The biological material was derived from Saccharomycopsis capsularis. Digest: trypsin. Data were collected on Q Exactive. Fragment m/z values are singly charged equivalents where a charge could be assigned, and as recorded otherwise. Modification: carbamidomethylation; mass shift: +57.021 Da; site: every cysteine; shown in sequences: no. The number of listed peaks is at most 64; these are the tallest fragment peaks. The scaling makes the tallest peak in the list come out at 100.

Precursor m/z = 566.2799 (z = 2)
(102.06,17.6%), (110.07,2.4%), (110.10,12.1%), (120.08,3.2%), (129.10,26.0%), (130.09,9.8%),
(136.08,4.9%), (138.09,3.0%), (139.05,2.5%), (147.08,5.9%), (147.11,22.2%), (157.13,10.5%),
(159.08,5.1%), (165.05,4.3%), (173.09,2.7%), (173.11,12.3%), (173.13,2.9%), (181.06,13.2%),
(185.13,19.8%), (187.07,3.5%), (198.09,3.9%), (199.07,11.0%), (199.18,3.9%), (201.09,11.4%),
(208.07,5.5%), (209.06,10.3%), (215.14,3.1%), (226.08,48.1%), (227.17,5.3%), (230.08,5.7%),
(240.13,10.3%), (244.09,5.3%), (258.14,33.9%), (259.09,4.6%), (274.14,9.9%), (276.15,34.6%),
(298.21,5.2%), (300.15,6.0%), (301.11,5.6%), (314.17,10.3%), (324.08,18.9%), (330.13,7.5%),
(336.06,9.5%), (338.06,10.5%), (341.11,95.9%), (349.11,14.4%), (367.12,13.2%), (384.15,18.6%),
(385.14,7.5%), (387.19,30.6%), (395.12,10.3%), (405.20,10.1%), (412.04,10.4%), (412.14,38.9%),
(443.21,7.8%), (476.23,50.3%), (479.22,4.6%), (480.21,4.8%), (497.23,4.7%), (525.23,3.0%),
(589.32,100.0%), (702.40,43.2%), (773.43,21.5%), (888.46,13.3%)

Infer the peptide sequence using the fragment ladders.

The precursor is at m/z 566.2799, its charge is 2+, and its neutral mass is 1130.545 Da.

In the y series, reading runs from the C-terminus and begins at water plus a proton (19.018):
y1 147.11: +128.09 = K
y2 276.15: +129.04 = E
y3 405.20: +129.05 = E
y4 476.23: +71.03 = A
y5 589.32: +113.09 = L/I
y6 702.40: +113.08 = L/I
y7 773.43: +71.03 = A
y8 888.46: +115.03 = D
Taking the last y ion from MH+ leaves 243.09 = perhaps D + Q, or E + N, or G + W (order unknown)

Result: [243.09 Da]DALLAEEK, incomplete where a mass is shown. Each L may be isoleucine.

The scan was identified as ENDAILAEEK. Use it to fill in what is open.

243.09 = EN (calculated 243.086)
Calculated mass 1130.546 Da; observed 1130.545 Da.

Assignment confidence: near certain, 99%
Fragment matches: 102.06 is a1 | 129.10 is y1-H2O | 130.09 is y1-NH3 | 147.11 is y1 | 157.13 is internal-AI-CO | 159.08 is internal-DA-CO | 173.09 is internal-AE-CO | 185.13 is internal-AI | 187.07 is internal-DA | 199.18 is internal-IL-CO | 201.09 is internal-AE | 226.08 is b2-H2O | 227.17 is internal-IL | 230.08 is internal-ND | 244.09 is b2 | 258.14 is y2-H2O | 259.09 is internal-EE | 276.15 is y2 | 298.21 is internal-AIL | 300.15 is internal-DAI | 301.11 is internal-NDA | 314.17 is internal-LAE | 330.13 is internal-AEE | 341.11 is b3-H2O | 387.19 is y3-H2O | 405.20 is y3 | 412.14 is b4-H2O | 443.21 is internal-LAEE | 476.23 is y4 | 525.23 is b5-H2O | 589.32 is y5 | 702.40 is y6 | 773.43 is y7 | 888.46 is y8